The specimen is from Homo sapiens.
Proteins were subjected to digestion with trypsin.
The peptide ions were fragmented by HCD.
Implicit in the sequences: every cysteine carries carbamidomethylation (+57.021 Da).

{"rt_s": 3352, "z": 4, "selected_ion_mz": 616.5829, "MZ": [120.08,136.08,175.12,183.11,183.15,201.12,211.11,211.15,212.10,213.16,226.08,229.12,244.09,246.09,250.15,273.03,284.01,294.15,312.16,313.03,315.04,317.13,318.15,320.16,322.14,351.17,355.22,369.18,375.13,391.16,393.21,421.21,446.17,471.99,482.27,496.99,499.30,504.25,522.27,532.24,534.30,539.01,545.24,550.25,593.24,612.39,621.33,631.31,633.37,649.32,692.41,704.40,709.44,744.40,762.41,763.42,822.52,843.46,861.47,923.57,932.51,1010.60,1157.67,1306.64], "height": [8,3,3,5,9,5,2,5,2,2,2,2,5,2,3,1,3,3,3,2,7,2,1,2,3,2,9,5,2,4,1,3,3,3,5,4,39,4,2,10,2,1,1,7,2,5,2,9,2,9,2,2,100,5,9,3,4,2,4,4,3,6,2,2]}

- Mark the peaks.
  y1 at 175.12, y4 at 499.30, y4(2+) at 250.15, y5 at 612.39, y6 at 709.44, y6(2+) at 355.22, y7 at 822.52, y8 at 923.57, y9 at 1010.60, y10 at 1157.67, b2 at 229.12, b5 at 550.25, b6 at 649.32, b7 at 762.41, b8 at 861.47, b9 at 932.51, b12 at 1306.64, y4-NH3 at 482.27, y6-NH3 at 692.41, b2-H2O at 211.11, b3-H2O at 312.16, b4-H2O at 369.18, b5-H2O at 532.24, b6-H2O at 631.31, b7-H2O at 744.40, b8-H2O at 843.46, a2 at 201.12, a6 at 621.33, internal LP-CO at 183.15, internal LP at 211.15, internal PN at 212.10, internal VL at 213.16, internal NE-H2O at 226.08, internal NE at 244.09, internal MN at 246.09, internal AMN at 317.13, internal GYV at 320.16, internal TGY at 322.14, internal MNE at 375.13, internal NEF at 391.16, internal VTGY at 421.21, internal AMNE at 446.17, imm. F at 120.08, imm. Y at 136.08

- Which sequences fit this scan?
  EVTGYVLVAMNEFSTLPLPNLR, confident, 99%

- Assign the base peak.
  The peak at m/z 709.44 comes from y6, that is, the last 6 residues (PLPNLR), charge 1+.